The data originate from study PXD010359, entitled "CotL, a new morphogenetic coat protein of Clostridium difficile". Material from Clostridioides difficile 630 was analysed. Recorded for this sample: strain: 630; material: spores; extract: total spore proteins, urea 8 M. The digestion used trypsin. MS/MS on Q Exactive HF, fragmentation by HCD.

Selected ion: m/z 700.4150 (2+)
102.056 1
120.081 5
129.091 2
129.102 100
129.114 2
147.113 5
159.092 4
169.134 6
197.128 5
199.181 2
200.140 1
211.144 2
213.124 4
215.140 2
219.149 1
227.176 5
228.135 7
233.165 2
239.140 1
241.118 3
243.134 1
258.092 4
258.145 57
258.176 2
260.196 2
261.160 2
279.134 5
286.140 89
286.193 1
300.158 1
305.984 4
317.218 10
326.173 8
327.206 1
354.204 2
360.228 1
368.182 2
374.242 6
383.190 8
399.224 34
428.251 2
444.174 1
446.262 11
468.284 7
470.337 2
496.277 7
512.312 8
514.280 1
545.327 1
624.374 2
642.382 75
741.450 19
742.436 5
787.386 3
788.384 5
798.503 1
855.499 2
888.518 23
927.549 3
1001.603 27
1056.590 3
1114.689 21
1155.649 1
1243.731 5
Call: (+57.02)-VEILFVPVEGLK (0.85); else other (0.15)
Molecular formula: C67H110N14O18
Calculated mass: 1398.8123 Da
Precursor error: +2.3 ppm
Bonds covered: 11 of 11
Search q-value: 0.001
Protein: Spore coat protein (sipL, Q181G7)
Protein positions: 370-381
Neutral mass: 1398.815 Da
Order taken from the database: none
Annotation:
ion	m/z
immonium E	102.056
immonium F	120.081
a1	129.102
y1	147.113
int(VP-CO)	169.134
int(VP)	197.128
int(IL-CO)	199.181
int(EI-CO)	215.140
int(IL)	227.176
int(LF-CO)	233.165
int(EI)	243.134
a2	258.145
y2	260.196
int(LF)	261.160
b2	286.140
int(EGL)	300.158
y3	317.218
int(PVE)	326.173
int(LFV)	360.228
int(ILF)	374.242
int(PVEG)	383.190
b3	399.224
y4-H2O	428.251
y4	446.262
int(PVEGL)	496.277
b4	512.312
y5	545.327
y6-H2O	624.374
y6	642.382
y7	741.450
b7	855.499
y8	888.518
y9	1001.603
y10	1114.689
y11	1243.731